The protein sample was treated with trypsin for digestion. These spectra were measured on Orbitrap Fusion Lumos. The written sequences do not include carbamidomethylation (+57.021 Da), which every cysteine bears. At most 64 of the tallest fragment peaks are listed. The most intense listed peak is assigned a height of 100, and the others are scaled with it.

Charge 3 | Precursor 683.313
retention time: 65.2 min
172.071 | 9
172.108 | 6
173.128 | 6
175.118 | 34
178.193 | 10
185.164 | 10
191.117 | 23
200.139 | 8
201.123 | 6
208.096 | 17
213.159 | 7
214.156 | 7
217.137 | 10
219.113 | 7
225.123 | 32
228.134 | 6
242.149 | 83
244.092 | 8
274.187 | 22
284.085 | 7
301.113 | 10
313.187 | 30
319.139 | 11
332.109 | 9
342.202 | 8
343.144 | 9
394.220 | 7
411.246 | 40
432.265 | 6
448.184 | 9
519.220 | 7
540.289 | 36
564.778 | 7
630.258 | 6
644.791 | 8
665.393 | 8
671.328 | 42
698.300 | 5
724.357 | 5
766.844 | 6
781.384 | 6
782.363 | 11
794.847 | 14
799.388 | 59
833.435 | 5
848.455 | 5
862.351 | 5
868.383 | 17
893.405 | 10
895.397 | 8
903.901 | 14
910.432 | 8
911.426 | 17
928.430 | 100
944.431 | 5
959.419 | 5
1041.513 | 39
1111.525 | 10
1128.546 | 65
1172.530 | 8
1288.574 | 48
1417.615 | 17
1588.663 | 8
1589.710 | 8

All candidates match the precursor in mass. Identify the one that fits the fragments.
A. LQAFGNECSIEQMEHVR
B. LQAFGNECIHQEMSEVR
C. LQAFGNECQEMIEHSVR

A

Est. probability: 0.99
Marked peaks: 175.118 (y1) | 274.187 (y2) | 411.246 (y3) | 540.289 (y4) | 671.328 (y5) | 799.388 (y6) | 928.430 (y7) | 1041.513 (y8) | 1128.546 (y9) | 564.778 (y9^2+) | 1288.574 (y10) | 644.791 (y10^2+) | 1417.615 (y11) | 794.847 (y13^2+) | 868.383 (y14^2+) | 903.901 (y15^2+) | 242.149 (b2) | 313.187 (b3) | 394.220 (y3-NH3) | 781.384 (y6-H2O) | 782.363 (y6-NH3) | 1111.525 (y9-NH3) | 959.419 (y16-NH3^2+) | 225.123 (b2-NH3) | 214.156 (a2) | 172.071 (internal GN) | 173.128 (internal SI-CO) | 191.117 (internal AF-CO) | 201.123 (internal SI) | 219.113 (internal AF) | 244.092 (internal NE) | 301.113 (internal GNE) | 319.139 (internal FGN) | 448.184 (internal FGNE)